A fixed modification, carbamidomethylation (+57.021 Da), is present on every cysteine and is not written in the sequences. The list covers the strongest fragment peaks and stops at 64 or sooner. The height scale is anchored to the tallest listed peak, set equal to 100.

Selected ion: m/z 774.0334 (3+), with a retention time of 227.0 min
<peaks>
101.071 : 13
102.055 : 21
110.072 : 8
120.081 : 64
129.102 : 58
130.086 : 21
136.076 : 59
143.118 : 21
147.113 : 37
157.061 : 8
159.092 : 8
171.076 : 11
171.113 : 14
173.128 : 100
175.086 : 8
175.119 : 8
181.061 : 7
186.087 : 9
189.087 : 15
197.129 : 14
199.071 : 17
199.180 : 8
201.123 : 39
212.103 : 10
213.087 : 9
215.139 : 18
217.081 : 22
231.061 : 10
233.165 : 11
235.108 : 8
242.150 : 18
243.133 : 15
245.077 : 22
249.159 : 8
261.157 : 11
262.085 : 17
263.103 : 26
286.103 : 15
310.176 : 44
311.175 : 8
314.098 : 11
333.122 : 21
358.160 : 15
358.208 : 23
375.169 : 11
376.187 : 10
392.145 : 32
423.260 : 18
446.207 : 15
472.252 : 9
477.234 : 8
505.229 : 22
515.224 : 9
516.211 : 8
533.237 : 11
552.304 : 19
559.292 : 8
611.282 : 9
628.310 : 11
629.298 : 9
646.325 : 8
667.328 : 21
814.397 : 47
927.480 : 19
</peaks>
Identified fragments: a2 = 173.128 | imm(F) = 120.081 | imm(Y) = 136.076 | y1-18 = 129.102 | y6 = 814.397 | y2 = 310.176 | b2 = 201.123 | y1 = 147.113 | internal-FDE = 392.145 | internal-FD = 263.103 | internal-EIFD = 505.229 | internal-DT = 217.081 | internal-DE = 245.077 | internal-ANM[Oxidation] = 333.122 | internal-VA-28 = 143.118 | y5 = 667.328 | imm(E) = 102.055 | y1-17 = 130.086 | y4 = 552.304 | y7 = 927.480 | y3 = 423.260 | internal-EI-28 = 215.139 | internal-NM[Oxidation] = 262.085 | internal-DT-18 = 199.071 | internal-DEL = 358.160 | internal-TS = 189.087 | internal-EI = 243.133 | internal-ANM[Oxidation]L = 446.207 | internal-VA = 171.113 | internal-IF = 261.157 | internal-TS-18 = 171.076 | b6-18 = 628.310 | internal-IF-28 = 233.165 | internal-NM[Oxidation]L = 375.169 | b5 = 533.237 | internal-IFD = 376.187 | internal-DD = 231.061 | b6-17 = 629.298 | b5-18 = 515.224 | internal-AN = 186.087 | b6 = 646.325 | internal-SEIF = 477.234 | internal-FD-28 = 235.108 | b5-17 = 516.211
Interpretation: TVANM[Oxidation]LIDDTSSEIFDELYK
Match probability: 0.99
Mods: oxidation on M5; Molecular formula: C101H158N22O38S; Share of listed intensity explained: 83%; From protein: Tumor necrosis factor alpha-induced protein 8-like protein 3 (TNFAIP8L3, Q5GJ75); Position in protein: 131-150; Measured neutral mass: 2319.078 Da

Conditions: Taxonomy: Homo sapiens. Sample conditions: strain: HUVEC (primary human umbilical vein endothelial cells); material: endothelial cells; extract: cytoplasmic protein fraction; treatment: untreated control; method: Q Exactive, data-dependent acquisition, label-free. Proteins were cut into peptides with trypsin. These are HCD spectra.